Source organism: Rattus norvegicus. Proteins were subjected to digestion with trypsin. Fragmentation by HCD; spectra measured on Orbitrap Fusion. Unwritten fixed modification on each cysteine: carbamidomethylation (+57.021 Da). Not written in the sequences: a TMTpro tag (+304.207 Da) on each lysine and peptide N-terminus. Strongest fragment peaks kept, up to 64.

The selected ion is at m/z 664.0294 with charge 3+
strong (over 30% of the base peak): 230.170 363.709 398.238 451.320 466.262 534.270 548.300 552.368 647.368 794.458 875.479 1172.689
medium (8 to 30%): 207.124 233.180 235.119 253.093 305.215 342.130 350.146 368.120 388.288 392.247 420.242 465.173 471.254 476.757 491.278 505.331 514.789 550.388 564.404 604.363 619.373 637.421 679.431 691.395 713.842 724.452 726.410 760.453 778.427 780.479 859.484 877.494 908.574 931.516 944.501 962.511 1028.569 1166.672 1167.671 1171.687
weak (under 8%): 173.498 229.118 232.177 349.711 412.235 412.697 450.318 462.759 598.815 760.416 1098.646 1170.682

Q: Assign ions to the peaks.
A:
ion	m/z
y1+ +K	451.320
y2+ +I	564.404
y3+ +D	679.431
y4+ +D	794.458
y5+ +H	931.516
y5++	466.262
y6+ +P	1028.569
y6++	514.789
b3+ +GGE	548.300
b4+ +V	647.368
b5+ +L	760.453
b6+ +D	875.479
b7+ +S	962.511
b9++ +PH	598.815
b11++ +DD	713.842
b7-H2O+	944.501
a4+	619.373
int PHD	350.146
int HDD	368.120
int PHDD	465.173
cleaved tag	305.215

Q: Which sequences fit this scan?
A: {"GGEVLDSPHDDIK": "99%"}

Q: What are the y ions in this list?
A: y1, y2, y3, y4, y5 and y6.

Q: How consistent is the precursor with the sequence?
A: A theoretical m/z of 664.0294 puts the error at 0.0 ppm.

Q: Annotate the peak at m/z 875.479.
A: The peak at m/z 875.479 is b6+: the first 6 residues (GGEVLD), charge 1+.